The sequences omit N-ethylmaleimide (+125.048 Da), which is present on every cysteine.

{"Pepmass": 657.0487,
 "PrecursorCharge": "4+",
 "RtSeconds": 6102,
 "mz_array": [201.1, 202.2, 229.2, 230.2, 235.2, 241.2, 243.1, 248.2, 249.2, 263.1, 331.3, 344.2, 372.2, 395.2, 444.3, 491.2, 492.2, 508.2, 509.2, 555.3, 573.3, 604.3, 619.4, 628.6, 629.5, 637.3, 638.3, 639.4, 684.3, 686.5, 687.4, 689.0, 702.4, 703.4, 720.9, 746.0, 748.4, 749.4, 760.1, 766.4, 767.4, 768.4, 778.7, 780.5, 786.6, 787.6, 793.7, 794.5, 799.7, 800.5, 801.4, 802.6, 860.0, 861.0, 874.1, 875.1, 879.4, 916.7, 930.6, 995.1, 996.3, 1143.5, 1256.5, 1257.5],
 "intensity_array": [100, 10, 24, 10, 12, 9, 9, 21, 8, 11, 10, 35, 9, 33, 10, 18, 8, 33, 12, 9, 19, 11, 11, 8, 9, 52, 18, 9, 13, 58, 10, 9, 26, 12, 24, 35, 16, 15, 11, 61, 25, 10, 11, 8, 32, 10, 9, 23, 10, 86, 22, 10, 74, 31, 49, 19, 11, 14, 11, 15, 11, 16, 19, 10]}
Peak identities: 248.2 is y2+, 395.2 is y3+, 508.2 is y4+, 637.3 is y5+, 766.4 is y6+, 879.4 is y7+, 229.2 is b2+, 344.2 is b3+, 491.2 is b4+, 604.3 is b5+, 1256.5 is b10+, 686.5 is b11++, 800.5 is b12++, 874.1 is b13++, 930.6 is b14++, 995.1 is b15++, 619.4 is y5-H2O+, 748.4 is y6-H2O+, 201.1 is a2+, 492.2 is b4+ isotope, 509.2 is y4+ isotope, 638.3 is y5+ isotope, 767.4 is y6+ isotope, 1257.5 is b10+ isotope
Peptide matches:
- DIDFLKEEEHDCFLEEIM(ox)TK: 99%
Modified residues: oxidation on M18 | Calculated mass: 2624.1662 Da | Precursor error: -0.2 ppm | Organism: Homo sapiens | Order taken from the database: D1-I2, K6-H10, T19-K20

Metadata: Species listed for the study: Homo sapiens and Mus musculus. Sample details: extract: in-gel tryptic digest. Proteins were proteolysed with trypsin. Spectra were recorded on Orbitrap Fusion Lumos using HCD fragmentation. Fragments were measured at unit resolution, so match them within 0.5 m/z.